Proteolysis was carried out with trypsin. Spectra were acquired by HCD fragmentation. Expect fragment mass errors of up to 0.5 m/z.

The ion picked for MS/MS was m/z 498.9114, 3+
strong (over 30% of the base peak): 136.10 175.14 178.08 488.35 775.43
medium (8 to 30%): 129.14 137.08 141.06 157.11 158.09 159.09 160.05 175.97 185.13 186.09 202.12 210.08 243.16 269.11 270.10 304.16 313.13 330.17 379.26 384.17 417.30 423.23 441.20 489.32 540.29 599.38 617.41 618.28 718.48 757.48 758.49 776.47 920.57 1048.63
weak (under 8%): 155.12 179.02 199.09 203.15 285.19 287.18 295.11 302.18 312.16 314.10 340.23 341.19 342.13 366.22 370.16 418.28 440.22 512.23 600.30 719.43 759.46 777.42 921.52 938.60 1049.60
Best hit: VGSNAGAYGTEALER (confident, 99%)
Mass error: +0.9 ppm; Bonds covered: 9 of 14; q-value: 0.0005
Fragment matches: Y immonium = 136.10, y4 = 488.35, y7 = 775.43, y1 = 175.14, y5 = 617.41, y3 = 417.30, y7+i = 776.47, b2 = 157.11, y6 = 718.48, y2 = 304.16, a2 = 129.14, y5-H2O = 599.38, y4+i = 489.32, y7-H2O^2 = 379.26, a4 = 330.17, y2-NH3 = 287.18, b4-NH3 = 341.19, b9 = 777.42, y3+i = 418.28, b4-H2O = 340.23, y6+i = 719.43, y8 = 938.60